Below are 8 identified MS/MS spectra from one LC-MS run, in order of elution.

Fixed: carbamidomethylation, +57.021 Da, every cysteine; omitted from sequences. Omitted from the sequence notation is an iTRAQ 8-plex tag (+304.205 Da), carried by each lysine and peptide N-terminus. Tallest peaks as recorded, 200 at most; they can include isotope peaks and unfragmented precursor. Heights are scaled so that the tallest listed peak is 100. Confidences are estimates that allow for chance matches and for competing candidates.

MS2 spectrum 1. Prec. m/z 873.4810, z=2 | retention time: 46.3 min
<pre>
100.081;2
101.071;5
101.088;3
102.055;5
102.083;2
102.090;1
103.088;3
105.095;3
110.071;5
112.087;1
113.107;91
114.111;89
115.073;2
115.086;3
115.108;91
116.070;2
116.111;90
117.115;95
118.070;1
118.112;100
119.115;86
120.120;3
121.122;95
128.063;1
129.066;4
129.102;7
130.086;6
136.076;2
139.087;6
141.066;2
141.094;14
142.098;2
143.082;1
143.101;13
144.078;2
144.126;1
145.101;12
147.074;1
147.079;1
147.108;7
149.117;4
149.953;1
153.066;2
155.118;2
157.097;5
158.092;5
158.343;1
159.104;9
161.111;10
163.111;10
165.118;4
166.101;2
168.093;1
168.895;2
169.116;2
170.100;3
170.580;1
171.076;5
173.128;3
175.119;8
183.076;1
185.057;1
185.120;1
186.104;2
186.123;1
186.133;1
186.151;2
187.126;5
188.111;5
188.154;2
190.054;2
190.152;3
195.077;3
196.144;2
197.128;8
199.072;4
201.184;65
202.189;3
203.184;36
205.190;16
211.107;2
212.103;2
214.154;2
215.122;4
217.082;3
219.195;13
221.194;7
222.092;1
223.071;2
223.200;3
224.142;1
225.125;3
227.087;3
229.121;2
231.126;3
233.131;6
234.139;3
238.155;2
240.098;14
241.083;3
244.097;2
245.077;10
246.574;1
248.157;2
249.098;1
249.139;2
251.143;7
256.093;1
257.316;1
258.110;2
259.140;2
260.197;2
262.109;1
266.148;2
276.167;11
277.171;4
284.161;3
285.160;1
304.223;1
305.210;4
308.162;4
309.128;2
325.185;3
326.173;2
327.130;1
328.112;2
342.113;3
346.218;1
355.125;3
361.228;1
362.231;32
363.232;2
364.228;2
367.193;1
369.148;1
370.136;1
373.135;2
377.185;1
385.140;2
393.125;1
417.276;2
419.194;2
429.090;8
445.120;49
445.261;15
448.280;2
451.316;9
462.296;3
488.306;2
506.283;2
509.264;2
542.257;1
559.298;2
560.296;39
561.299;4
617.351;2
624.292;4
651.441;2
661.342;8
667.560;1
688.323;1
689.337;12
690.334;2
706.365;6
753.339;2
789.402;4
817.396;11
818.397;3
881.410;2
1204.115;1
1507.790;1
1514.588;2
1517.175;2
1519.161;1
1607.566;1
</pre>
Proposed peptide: GM[Oxidation]DEQLTSLK
Reliability: fairly confident
Theoretical neutral mass: 1744.9491 Da
Precursor error: -0.9 ppm
Order taken from the database: Q5-T7, S8-L9
Assignments: imm(Q) (101.071), imm(E) (102.055), reporter (113.107), reporter (114.111), reporter (115.108), reporter (116.111), reporter (117.115), reporter (118.112), reporter (119.115), reporter (120.120), reporter (121.122), cleaved tag (305.210), b1 (362.231), b1+i (363.232), b2-CH4SO (445.261), y1 (451.316), y6-H2O^2 (488.306), b2 (509.264), b3-CH4SO (560.296), b3-CH4SO+i (561.299), b3 (624.292), y3 (651.441), b4-CH4SO (689.337), b4-CH4SO+i (690.334), b4 (753.339), b5-CH4SO (817.396), b5-CH4SO+i (818.397)

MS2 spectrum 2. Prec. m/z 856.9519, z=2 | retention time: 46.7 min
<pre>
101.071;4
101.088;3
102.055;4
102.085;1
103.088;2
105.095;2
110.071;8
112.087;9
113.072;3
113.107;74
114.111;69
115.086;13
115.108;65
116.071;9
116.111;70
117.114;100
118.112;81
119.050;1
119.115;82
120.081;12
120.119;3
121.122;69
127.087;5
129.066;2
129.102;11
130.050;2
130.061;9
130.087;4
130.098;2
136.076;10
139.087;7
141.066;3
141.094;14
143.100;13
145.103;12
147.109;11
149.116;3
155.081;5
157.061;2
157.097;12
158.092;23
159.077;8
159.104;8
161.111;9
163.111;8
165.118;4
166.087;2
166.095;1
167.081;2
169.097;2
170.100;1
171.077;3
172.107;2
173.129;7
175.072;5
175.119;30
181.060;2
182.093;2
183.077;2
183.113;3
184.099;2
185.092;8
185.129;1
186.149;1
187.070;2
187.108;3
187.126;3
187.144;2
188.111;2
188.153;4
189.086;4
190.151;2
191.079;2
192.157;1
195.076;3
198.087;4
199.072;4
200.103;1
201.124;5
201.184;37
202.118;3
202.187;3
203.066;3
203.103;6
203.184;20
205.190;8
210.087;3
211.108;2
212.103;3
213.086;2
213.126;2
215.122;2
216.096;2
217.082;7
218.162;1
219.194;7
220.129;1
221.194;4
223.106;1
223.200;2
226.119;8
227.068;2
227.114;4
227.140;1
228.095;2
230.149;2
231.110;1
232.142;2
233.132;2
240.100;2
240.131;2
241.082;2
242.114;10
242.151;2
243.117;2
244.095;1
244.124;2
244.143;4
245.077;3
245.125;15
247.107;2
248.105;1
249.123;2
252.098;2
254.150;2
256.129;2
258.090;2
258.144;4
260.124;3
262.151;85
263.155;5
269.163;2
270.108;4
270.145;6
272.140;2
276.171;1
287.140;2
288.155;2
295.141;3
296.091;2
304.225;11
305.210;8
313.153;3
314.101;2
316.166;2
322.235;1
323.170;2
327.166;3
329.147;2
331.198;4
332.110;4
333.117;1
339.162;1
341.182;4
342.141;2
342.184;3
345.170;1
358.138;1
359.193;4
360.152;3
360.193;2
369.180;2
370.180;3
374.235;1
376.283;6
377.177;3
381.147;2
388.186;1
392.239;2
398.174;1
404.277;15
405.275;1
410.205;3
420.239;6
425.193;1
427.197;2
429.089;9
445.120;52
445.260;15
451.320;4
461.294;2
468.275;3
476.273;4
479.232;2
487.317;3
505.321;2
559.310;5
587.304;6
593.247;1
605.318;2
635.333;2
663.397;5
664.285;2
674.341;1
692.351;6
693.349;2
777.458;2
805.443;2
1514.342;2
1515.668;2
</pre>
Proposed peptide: VTTGVSSIASEDSR
Reliability: fairly confident
Theoretical neutral mass: 1711.8895 Da
Precursor error: -0.2 ppm
Order taken from the database: T3-G4, V5-I8, S10-E11
Assignments: imm(E) (102.055), imm(R-NH3) (112.087), reporter (113.107), reporter (114.111), reporter (115.108), reporter (116.111), reporter (117.114), reporter (118.112), reporter (119.115), reporter (120.119), reporter (121.122), y1-NH3 (158.092), y1 (175.119), int TGV-H2O (240.131), int TTG-H2O (242.114), int TTG-H2O+i (243.117), y2-H2O (244.143), y2-NH3 (245.125), int TGV (258.144), int TTG (260.124), y2 (262.151), y2+i (263.155), int SSI-H2O (270.145), int SSI (288.155), cleaved tag (305.210), int SED-H2O (314.101), int SED (332.110), int SED+i (333.117), int TTGV (359.193), y3-NH3 (360.152), int TTGV+i (360.193), a1 (376.283), y3 (377.177), b1 (404.277), b1+i (405.275), b2-H2O (487.317), b2 (505.321), y5 (593.247), b4 (663.397), y6 (664.285)

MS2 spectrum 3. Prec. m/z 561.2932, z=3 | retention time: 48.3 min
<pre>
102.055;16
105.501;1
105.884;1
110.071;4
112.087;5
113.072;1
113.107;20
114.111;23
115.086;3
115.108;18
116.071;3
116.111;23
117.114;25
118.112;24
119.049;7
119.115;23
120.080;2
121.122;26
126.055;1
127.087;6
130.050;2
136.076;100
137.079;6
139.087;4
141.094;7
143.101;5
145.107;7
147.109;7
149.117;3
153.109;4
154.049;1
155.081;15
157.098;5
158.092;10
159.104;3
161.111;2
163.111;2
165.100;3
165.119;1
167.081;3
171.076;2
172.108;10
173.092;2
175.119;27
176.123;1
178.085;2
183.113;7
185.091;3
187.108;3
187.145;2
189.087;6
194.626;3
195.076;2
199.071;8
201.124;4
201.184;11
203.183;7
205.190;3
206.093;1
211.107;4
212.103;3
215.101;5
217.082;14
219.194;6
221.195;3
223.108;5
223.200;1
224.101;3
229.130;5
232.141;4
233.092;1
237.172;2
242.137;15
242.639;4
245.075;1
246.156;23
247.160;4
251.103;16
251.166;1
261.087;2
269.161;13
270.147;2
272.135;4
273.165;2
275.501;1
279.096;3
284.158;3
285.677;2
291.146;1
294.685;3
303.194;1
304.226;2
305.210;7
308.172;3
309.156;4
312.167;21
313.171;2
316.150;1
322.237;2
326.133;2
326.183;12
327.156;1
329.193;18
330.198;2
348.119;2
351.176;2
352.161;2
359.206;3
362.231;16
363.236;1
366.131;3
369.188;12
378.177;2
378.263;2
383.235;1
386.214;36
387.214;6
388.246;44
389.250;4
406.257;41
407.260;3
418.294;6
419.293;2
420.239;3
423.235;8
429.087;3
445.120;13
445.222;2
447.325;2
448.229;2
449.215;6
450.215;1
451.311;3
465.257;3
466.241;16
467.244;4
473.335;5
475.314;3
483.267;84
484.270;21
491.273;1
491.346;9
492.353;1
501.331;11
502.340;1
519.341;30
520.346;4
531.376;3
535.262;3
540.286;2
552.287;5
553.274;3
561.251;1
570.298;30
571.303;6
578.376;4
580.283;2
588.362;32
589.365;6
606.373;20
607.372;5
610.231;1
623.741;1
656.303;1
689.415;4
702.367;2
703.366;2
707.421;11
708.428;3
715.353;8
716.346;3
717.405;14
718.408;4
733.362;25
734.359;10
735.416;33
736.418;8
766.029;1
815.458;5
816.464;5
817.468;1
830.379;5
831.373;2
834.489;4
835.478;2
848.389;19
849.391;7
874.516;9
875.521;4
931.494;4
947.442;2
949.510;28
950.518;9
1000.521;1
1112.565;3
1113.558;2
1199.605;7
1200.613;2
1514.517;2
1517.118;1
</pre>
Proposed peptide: TLSEVDYSPGPGR
Reliability: confident
Theoretical neutral mass: 1680.8626 Da
Precursor error: -2.8 ppm
Order taken from the database: none
Assignments: imm(E) (102.055), imm(R-NH3) (112.087), reporter (113.107), reporter (114.111), reporter (115.108), reporter (116.111), reporter (117.114), reporter (118.112), reporter (119.115), reporter (121.122), int PG-CO (127.087), imm(Y) (136.076), imm(Y)+i (137.079), int PG (155.081), int SP-CO (157.098), y1-NH3 (158.092), y3^2 (165.100), int SP-H2O (167.081), y1 (175.119), y1+i (176.123), int LS-H2O (183.113), int SP (185.091), int VD-CO (187.108), int SE-CO (189.087), int SE-H2O (199.071), int LS (201.124), int GPG (212.103), int VD (215.101), int SE (217.082), int YS-CO (223.108), y2 (232.141), int YS-H2O (233.092), y5^2 (242.137), y5^2+i (242.639), int YS (251.103), int DY (279.096), cleaved tag (305.210), int PGPG (309.156), y3-NH3 (312.167), y3-NH3+i (313.171), int SEV (316.150), y3 (329.193), y3+i (330.198), int DYS-H2O (348.119), int DYS (366.131), y4-NH3 (369.188), a1 (378.263), y4 (386.214), y4+i (387.214), b1 (406.257), b1+i (407.260), y5-NH3 (466.241), y5-NH3+i (467.244), y5 (483.267), y5+i (484.270), a2 (491.346), a2+i (492.353), b2-H2O (501.331), b2-H2O+i (502.340), b2 (519.341), b2+i (520.346), y6-H2O (552.287), y6-NH3 (553.274), y6 (570.298), y6+i (571.303), a3 (578.376), b3-H2O (588.362), b3-H2O+i (589.365), b3 (606.373), b3+i (607.372), a4 (707.421), a4+i (708.428), y7-H2O (715.353), y7-H2O+i (716.346), b4-H2O (717.405), b4-H2O+i (718.408), y7 (733.362), y7+i (734.359), b4 (735.416), b4+i (736.418), y8-H2O (830.379), y8-H2O+i (831.373), b5 (834.489), b5+i (835.478), y8 (848.389), y8+i (849.391), b6-H2O (931.494), b6 (949.510), b6+i (950.518), b7 (1112.565), b7+i (1113.558), b8 (1199.605), b8+i (1200.613)

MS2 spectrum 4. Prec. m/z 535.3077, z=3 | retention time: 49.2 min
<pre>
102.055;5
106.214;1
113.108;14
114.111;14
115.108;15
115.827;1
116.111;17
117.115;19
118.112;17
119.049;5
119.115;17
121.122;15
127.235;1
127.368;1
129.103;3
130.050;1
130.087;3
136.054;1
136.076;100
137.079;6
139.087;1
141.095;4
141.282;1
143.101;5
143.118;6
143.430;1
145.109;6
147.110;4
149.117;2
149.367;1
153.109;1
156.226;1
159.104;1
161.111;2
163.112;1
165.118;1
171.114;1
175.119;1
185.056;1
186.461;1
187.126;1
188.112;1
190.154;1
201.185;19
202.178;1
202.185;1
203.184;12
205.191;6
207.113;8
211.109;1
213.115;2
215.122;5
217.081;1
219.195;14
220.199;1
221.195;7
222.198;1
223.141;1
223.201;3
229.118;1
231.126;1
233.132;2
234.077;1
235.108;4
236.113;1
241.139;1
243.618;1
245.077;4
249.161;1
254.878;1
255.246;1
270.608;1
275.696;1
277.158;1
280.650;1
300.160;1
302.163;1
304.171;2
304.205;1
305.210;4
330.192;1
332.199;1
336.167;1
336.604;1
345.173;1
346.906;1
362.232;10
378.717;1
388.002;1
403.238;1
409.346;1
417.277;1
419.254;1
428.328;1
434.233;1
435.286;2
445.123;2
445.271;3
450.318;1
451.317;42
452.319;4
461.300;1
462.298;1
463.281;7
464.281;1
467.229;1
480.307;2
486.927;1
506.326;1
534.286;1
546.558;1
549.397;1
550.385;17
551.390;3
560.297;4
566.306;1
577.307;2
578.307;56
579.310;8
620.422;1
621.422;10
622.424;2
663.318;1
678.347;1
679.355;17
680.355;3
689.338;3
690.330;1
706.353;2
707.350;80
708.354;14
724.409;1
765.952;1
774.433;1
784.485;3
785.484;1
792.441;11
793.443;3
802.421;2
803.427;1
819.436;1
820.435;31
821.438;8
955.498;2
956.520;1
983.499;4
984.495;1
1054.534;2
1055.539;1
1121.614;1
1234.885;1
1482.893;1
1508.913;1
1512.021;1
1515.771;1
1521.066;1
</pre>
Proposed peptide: GTDELYAVK
Reliability: confident
Theoretical neutral mass: 1602.9078 Da
Precursor error: -4.1 ppm
Order taken from the database: none
Assignments: imm(E) (102.055), reporter (113.108), reporter (114.111), reporter (115.108), reporter (116.111), reporter (117.115), reporter (118.112), reporter (119.115), reporter (121.122), imm(Y) (136.076), imm(Y)+i (137.079), int AV-CO (143.118), int AV (171.114), int YA-CO (207.113), int TD (217.081), int YA (235.108), int YA+i (236.113), int DE (245.077), int LY-CO (249.161), y2^2 (275.696), int LY (277.158), cleaved tag (305.210), b1 (362.232), a2 (435.286), b2-H2O (445.271), y1 (451.317), y1+i (452.319), b2 (463.281), b2+i (464.281), y2 (550.385), y2+i (551.390), b3-H2O (560.297), b3 (578.307), b3+i (579.310), y3 (621.422), y3+i (622.424), a4 (679.355), a4+i (680.355), b4-H2O (689.338), b4-H2O+i (690.330), b4 (707.350), b4+i (708.354), y4 (784.485), y4+i (785.484), a5 (792.441), a5+i (793.443), b5-H2O (802.421), b5-H2O+i (803.427), b5 (820.435), b5+i (821.438), a6 (955.498), b6 (983.499), b6+i (984.495), b7 (1054.534), b7+i (1055.539)

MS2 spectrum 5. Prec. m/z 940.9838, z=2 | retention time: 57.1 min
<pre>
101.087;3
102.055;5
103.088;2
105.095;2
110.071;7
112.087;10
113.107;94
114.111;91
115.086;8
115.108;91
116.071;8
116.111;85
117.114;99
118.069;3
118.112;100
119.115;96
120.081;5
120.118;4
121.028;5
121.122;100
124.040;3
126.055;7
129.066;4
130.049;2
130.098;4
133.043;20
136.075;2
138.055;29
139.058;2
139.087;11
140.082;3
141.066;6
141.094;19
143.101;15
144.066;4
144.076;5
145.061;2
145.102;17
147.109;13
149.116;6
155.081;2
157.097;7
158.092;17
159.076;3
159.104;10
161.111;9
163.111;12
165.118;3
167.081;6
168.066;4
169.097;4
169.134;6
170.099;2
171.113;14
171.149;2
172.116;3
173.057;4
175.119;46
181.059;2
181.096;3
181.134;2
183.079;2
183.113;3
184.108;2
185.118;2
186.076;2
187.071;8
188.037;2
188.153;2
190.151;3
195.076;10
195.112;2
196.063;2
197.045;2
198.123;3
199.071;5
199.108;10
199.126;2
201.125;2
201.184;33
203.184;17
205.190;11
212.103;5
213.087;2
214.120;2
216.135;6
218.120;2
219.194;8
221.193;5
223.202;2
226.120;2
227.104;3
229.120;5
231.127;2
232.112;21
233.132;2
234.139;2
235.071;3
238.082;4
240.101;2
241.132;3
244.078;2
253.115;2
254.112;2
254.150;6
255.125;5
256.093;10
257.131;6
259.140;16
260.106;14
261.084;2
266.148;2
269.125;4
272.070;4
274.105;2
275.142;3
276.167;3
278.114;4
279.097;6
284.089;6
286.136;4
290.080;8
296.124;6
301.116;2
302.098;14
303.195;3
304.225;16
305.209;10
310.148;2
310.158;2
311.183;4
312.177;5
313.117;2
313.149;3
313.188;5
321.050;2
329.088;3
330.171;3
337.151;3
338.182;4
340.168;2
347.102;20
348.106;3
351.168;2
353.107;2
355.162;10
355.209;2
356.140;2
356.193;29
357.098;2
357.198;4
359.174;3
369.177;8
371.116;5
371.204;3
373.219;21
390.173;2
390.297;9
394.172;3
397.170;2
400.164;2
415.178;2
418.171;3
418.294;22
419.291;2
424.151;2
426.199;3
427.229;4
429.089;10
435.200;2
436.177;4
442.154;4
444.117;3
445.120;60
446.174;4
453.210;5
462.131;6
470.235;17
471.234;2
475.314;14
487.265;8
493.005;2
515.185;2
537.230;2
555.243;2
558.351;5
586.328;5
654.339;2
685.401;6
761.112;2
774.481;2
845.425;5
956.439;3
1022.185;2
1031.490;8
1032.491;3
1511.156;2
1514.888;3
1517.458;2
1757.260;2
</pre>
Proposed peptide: IGM[Oxidation]IDGECVVNPTR
Reliability: fairly confident
Theoretical neutral mass: 1879.9439 Da
Precursor error: +4.9 ppm
Order taken from the database: M3-D5, G6-E7
Assignments: imm(E) (102.055), imm(R-NH3) (112.087), reporter (113.107), reporter (114.111), reporter (115.108), reporter (116.111), reporter (117.114), reporter (118.112), reporter (119.115), reporter (120.118), reporter (121.122), imm(C(cam)) (133.043), y1-NH3 (158.092), y1 (175.119), y2-NH3 (259.140), y2 (276.167), int DGE-H2O (284.089), int IDG (286.136), int DGE (302.098), cleaved tag (305.209), int NPT (313.149), int VVN (313.188), int GEC-H2O (329.088), int GEC (347.102), int GEC+i (348.106), y3-H2O (355.209), y3-NH3 (356.193), y3-NH3+i (357.198), int CVV (359.174), y3 (373.219), a1 (390.297), int IDGE (415.178), b1 (418.294), b1+i (419.291), int GECV (446.174), int DGEC (462.131), y4-NH3 (470.235), y4-NH3+i (471.234), b2 (475.314), y4 (487.265), b3-CH4SO (558.351), y5 (586.328), y6 (685.401), y7 (845.425), y8-H2O (956.439), y9 (1031.490), y9+i (1032.491)

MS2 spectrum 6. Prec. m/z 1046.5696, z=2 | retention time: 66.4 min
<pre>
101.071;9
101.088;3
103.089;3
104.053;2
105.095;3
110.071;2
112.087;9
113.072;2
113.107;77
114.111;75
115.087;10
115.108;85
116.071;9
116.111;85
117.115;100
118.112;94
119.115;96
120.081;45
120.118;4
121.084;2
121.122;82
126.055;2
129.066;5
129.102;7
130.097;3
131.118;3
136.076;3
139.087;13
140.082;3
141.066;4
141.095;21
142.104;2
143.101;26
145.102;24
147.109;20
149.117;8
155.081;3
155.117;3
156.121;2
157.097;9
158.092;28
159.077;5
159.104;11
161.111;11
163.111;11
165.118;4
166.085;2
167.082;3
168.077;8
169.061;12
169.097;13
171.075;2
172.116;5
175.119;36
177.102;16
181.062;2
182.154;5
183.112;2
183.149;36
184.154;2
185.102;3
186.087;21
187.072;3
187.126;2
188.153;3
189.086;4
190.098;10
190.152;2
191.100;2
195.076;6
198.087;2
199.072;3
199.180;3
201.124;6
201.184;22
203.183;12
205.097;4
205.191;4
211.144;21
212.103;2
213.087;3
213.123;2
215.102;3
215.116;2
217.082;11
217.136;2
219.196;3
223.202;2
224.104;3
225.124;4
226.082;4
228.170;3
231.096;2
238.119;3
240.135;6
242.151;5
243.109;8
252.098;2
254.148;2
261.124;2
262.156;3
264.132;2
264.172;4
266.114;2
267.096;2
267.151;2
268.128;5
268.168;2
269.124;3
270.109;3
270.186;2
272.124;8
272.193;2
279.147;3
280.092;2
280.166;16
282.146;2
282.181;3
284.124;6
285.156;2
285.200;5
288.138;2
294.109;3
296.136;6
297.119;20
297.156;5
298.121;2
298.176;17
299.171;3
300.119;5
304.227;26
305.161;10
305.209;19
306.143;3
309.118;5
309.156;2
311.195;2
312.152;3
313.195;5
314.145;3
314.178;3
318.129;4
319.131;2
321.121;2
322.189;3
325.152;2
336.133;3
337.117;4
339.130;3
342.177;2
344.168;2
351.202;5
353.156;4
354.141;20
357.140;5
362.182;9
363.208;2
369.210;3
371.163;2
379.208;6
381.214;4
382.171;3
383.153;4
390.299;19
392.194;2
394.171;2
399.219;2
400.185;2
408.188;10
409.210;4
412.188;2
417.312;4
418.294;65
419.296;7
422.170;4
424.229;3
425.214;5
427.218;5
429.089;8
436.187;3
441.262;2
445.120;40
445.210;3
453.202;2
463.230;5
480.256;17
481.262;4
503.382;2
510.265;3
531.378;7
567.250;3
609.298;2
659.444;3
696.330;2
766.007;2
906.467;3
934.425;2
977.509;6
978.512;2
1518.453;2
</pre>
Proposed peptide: IIQGQGVDAPLSETGFR
Reliability: fairly confident
Theoretical neutral mass: 2091.1267 Da
Precursor error: -1.0 ppm
Order taken from the database: G4-D8, P10-L11
Assignments: imm(Q) (101.071), imm(R-NH3) (112.087), reporter (113.107), reporter (114.111), reporter (115.108), reporter (116.111), reporter (117.115), reporter (118.112), reporter (119.115), reporter (120.118), reporter (121.122), y1-NH3 (158.092), y1 (175.119), int GQG (243.109), int GVD (272.124), int PLS-H2O (280.166), int APL (282.181), int DAP (284.124), int QGV (285.156), int TGF-H2O (288.138), int PLS (298.176), int IQG (299.171), int SET-H2O (300.119), y2-NH3 (305.161), cleaved tag (305.209), int TGF (306.143), int QGQ (314.145), int SET (318.129), int SET+i (319.131), y2 (322.189), int GQGV (342.177), y3-NH3 (362.182), int APLS (369.210), int QGQG (371.163), y3 (379.208), a1 (390.299), int QGVD (400.185), b1 (418.294), b1+i (419.296), int PLSE (427.218), y4-NH3 (463.230), y4 (480.256), y4+i (481.262), a2 (503.382), b2 (531.378), y5 (609.298), b3 (659.444), y6 (696.330), y8 (906.467), y9 (977.509), y9+i (978.512)

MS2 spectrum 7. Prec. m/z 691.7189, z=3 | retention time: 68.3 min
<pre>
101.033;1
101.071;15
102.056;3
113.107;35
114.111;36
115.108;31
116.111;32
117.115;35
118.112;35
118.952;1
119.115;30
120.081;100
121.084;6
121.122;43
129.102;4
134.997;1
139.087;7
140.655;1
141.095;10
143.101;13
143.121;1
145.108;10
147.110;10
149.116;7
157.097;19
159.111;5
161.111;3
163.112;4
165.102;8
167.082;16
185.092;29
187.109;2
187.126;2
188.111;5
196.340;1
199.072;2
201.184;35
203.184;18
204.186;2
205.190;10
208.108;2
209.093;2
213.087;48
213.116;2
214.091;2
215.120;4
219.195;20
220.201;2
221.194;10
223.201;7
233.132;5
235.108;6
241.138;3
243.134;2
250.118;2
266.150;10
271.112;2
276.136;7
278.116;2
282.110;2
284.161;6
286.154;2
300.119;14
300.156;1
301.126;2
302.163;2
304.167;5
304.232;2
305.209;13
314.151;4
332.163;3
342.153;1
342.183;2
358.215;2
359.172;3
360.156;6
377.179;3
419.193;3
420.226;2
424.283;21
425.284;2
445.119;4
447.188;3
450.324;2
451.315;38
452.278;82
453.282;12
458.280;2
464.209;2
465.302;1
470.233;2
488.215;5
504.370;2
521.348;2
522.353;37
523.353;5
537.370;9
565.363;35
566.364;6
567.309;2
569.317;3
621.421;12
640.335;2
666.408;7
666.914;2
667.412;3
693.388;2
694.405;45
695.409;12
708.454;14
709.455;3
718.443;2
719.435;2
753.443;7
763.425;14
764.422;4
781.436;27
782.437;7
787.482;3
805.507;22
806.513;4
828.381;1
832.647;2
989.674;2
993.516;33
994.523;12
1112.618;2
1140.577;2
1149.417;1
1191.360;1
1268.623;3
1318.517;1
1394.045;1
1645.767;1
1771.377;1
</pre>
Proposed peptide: FLESPDFQPSVAK
Reliability: confident
Theoretical neutral mass: 2072.1404 Da
Precursor error: -2.6 ppm
Order taken from the database: P5-D6
Assignments: imm(Q) (101.071), imm(E) (102.056), reporter (113.107), reporter (114.111), reporter (115.108), reporter (116.111), reporter (117.115), reporter (118.112), reporter (119.115), reporter (121.122), int SP-CO (157.097), int SV-CO (159.111), int SP-H2O (167.082), int SP (185.092), int SV (187.109), int PD (213.087), int PD+i (214.091), int LE (243.134), int PSV-H2O (266.150), int FQ (276.136), int SPD-H2O (282.110), int PSV (284.161), int SPD (300.119), int SPD+i (301.126), cleaved tag (305.209), int PDF (360.156), a1 (424.283), a1+i (425.284), int SPDF (447.188), y1 (451.315), b1 (452.278), b1+i (453.282), y6-H2O^2 (458.280), int PDFQ (488.215), y2 (522.353), y2+i (523.353), a2 (537.370), b2 (565.363), b2+i (566.364), y3 (621.421), a3 (666.408), a3+i (667.412), b3 (694.405), b3+i (695.409), y4 (708.454), y4+i (709.455), a4 (753.443), b4-H2O (763.425), b4-H2O+i (764.422), b4 (781.436), b4+i (782.437), y5 (805.507), y5+i (806.513), b6 (993.516), b6+i (994.523), b7 (1140.577)

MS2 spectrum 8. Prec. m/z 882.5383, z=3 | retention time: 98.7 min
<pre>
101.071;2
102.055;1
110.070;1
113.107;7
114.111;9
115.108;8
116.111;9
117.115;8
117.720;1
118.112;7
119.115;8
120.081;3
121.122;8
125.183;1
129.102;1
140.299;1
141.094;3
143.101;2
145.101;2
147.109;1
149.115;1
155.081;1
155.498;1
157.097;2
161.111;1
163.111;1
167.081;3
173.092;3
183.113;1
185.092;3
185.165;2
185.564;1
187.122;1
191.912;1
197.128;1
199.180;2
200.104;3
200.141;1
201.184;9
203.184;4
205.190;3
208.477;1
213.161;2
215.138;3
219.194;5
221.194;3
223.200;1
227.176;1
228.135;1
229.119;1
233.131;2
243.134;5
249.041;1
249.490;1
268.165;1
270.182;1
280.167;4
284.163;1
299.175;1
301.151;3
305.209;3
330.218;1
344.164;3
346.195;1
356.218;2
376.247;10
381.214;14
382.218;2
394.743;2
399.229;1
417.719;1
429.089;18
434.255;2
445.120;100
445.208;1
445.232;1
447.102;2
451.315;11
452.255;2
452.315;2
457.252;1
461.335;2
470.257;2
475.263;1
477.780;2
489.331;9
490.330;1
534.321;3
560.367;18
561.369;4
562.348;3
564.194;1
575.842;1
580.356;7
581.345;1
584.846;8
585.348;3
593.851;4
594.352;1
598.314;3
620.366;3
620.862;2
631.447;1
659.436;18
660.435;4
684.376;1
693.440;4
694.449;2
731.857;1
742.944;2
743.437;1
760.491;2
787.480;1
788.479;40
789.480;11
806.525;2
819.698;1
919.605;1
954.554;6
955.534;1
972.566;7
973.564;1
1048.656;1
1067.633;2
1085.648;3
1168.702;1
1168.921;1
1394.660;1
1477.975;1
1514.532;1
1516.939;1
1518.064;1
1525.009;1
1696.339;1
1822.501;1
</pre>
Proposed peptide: ALAVEPSLTAQVLELLLEK
Reliability: confident
Theoretical neutral mass: 2644.5876 Da
Precursor error: +2.1 ppm
Order taken from the database: P6-S7, T9-L13
Assignments: imm(Q) (101.071), imm(E) (102.055), reporter (113.107), reporter (114.111), reporter (115.108), reporter (116.111), reporter (117.115), reporter (118.112), reporter (119.115), reporter (121.122), int TAQ (301.151), cleaved tag (305.209), int LEL (356.218), b1 (376.247), y1 (451.315), y1+i (452.315), a2 (461.335), int QVLE (470.257), b2 (489.331), b2+i (490.330), b3 (560.367), b3+i (561.369), y2-H2O (562.348), y2 (580.356), int PSLTAQ (598.314), a4 (631.447), b4 (659.436), b4+i (660.435), y3 (693.440), y3+i (694.449), a5 (760.491), b5 (788.479), b5+i (789.480), y4 (806.525), y5 (919.605), b7-H2O (954.554), b7 (972.566), b7+i (973.564), y6 (1048.656), b8-H2O (1067.633), b8 (1085.648)

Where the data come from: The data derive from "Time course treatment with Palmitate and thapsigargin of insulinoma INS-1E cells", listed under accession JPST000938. Sample from Rattus rattus. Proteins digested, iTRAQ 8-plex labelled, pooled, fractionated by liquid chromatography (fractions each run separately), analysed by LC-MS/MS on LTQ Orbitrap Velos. Proteins were proteolysed with trypsin. Fragment spectra were generated by HCD and measured on LTQ Orbitrap Velos.